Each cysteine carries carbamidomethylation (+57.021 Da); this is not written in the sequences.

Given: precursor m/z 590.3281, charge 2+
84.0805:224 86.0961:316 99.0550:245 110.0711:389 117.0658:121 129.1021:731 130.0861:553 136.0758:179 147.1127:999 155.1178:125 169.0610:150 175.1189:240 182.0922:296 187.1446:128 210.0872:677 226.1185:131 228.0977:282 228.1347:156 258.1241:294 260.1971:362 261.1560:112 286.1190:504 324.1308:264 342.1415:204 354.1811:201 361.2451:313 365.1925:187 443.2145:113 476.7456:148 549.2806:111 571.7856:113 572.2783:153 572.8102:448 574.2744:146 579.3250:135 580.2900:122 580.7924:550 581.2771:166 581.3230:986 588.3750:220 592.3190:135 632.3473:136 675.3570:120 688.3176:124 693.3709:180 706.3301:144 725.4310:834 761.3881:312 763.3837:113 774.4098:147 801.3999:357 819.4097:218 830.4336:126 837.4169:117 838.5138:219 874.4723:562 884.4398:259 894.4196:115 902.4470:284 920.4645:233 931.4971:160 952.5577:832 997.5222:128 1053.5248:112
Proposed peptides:
1. VKSM(+15.99)M(+15.99)PLTIK - confident
PTMs: oxidation on M4 and oxidation on M5
Chemical formula: C51H94N12O15S2
Monoisotopic mass: 1178.6403 Da
Mass error: +1.1 ppm
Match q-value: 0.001
Source protein: Zinc ribbon domain-containing protein (CTM50_11635, A0A2D3NF68)
Organism: Prevotella intermedia
Observed mass: 1178.642 Da
Order not shown by the fragments: V1-K2, S3-P6
Annotation:
m/z 147.1127: y1
m/z 581.3230: prec-H2O++
m/z 129.1021: y1-H2O
m/z 130.0861: y1-NH3
m/z 260.1971: y2
m/z 801.3999: b7-H2O
m/z 86.0961: Imm-L/I
m/z 361.2451: y3
m/z 902.4470: b8-H2O
m/z 920.4645: b8
m/z 84.0805: Imm-K-NH3
m/z 819.4097: b7
m/z 476.7456: y8++
m/z 706.3301: b6
m/z 688.3176: b6-H2O

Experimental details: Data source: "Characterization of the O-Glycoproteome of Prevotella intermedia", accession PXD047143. Organism(s): Prevotella intermedia ATCC 25611 = DSM 20706. Sample details: strain: ATCC 25611. Proteolysis was carried out with trypsin. For these measurements the instrument was Orbitrap Fusion Lumos.